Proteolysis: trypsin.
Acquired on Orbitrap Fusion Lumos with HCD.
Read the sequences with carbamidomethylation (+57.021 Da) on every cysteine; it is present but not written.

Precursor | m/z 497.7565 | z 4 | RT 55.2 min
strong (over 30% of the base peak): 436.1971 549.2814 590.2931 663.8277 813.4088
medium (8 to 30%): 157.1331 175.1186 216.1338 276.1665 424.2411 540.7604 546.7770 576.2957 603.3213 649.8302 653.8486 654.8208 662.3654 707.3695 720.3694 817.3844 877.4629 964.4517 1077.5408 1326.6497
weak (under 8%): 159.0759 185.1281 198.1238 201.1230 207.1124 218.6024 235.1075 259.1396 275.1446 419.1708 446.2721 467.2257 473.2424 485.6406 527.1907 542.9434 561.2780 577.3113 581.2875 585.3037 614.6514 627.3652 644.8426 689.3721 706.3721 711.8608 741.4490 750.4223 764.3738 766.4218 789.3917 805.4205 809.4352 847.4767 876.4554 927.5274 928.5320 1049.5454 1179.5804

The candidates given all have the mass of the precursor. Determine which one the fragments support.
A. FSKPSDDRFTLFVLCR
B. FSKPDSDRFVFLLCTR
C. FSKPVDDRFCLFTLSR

The answer is B. The matched b and y ions number 7 for A, 20 for B and 9 for C.

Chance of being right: 0.99
Peak labels: 175.12 = y1 | 198.12 = int. SK-H2O | 207.11 = a2 | 216.13 = int. SK | 218.60 = y3^2 | 235.11 = b2 | 259.14 = y2-NH3 | 275.14 = y4^2 | 276.17 = y2 | 419.17 = y3-NH3 | 436.20 = y3 | 467.23 = b8^2 | 540.76 = b9^2 | 549.28 = y4 | 581.29 = b10-H2O^2 | 585.30 = y14^3 | 590.29 = b10^2 | 654.82 = b11-H2O^2 | 662.37 = y5 | 663.83 = b11^2 | 707.37 = y11^2 | 711.86 = b12-NH3^2 | 720.37 = b12^2 | 809.44 = y6 | 813.41 = y13^2 | 877.46 = y14^2 | 1179.58 = b10 | 1326.65 = b11